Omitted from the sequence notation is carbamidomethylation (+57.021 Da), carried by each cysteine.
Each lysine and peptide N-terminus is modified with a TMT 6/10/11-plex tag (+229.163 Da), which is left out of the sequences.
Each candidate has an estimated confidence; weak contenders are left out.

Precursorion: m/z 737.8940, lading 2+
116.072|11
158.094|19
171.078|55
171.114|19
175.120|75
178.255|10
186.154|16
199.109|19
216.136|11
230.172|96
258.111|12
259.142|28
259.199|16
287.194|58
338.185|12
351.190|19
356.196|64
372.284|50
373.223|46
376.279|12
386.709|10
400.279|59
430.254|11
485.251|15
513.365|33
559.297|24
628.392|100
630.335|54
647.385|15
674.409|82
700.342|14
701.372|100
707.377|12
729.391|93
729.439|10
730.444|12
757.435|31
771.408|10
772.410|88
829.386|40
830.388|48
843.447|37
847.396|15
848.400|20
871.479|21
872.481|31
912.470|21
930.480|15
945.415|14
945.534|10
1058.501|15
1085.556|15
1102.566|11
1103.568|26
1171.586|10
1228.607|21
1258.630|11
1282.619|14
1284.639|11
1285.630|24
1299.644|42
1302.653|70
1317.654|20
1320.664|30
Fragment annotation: none
ID: no peptide assigned
Observed mass: 1473.773 Da

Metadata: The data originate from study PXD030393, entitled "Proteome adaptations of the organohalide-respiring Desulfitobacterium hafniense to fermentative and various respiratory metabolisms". The specimen is from Desulfitobacterium hafniense DCB-2. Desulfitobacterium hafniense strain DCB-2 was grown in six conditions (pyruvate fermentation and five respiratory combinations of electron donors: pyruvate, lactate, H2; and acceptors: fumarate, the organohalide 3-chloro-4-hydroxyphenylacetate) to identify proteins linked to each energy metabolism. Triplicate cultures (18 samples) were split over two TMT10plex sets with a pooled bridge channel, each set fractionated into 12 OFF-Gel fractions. Experimental condition: strain: DCB-2; material: cells; extract: OFF-Gel peptide fraction; fraction: 01. For digestion, trypsin was used. Instrument: Orbitrap Fusion Lumos; fragmentation: HCD.